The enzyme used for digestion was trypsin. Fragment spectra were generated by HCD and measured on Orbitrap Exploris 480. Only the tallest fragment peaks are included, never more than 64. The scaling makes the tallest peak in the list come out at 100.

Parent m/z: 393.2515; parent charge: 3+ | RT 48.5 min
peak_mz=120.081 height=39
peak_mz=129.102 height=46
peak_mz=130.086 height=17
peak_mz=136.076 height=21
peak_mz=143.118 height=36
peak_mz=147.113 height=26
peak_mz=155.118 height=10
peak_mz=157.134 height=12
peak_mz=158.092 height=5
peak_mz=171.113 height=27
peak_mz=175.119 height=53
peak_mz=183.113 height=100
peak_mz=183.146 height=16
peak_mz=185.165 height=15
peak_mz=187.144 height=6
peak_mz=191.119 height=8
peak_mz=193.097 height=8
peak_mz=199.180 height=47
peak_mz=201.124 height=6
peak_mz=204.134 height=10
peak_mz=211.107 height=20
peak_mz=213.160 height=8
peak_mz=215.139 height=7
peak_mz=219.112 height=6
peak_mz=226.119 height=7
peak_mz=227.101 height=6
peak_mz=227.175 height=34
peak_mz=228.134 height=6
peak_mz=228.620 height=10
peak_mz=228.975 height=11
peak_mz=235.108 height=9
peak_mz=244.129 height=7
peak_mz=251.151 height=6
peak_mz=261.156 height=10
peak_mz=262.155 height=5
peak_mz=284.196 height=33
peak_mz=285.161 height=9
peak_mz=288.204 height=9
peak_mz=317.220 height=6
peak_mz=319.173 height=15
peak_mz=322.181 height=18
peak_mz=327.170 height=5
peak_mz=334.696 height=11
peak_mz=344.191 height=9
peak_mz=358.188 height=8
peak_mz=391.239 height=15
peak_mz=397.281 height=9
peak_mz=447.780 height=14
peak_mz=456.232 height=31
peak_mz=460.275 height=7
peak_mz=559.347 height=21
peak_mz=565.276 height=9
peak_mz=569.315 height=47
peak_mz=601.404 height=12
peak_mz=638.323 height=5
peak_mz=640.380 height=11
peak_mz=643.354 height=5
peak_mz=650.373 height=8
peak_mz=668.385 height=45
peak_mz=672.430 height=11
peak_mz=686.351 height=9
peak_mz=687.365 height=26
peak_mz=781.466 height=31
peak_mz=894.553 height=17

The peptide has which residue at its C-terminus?
Arginine, written R.

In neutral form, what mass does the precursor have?
Mass (neutral) 1176.733 Da, computed as (m/z − 1.00728) × 3.

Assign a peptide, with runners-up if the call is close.
IGILLVLHGSR
P(correct): 99%

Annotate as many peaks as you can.
175.119 → y1
319.173 → y3
456.232 → y4
228.620 → y4++
569.315 → y5
285.161 → y5++
668.385 → y6
334.696 → y6++
781.466 → y7
391.239 → y7++
894.553 → y8
447.780 → y8++
171.113 → b2
284.196 → b3
397.281 → b4
158.092 → y1-NH3
650.373 → y6-H2O
143.118 → a2

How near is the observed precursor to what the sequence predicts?
Theory gives m/z 393.2520; the error is then -1.4 ppm.

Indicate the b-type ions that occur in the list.
b2, b3 and b4.

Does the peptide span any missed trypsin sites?
No.

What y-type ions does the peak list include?
y1, y3, y4, y5, y6, y7 and y8.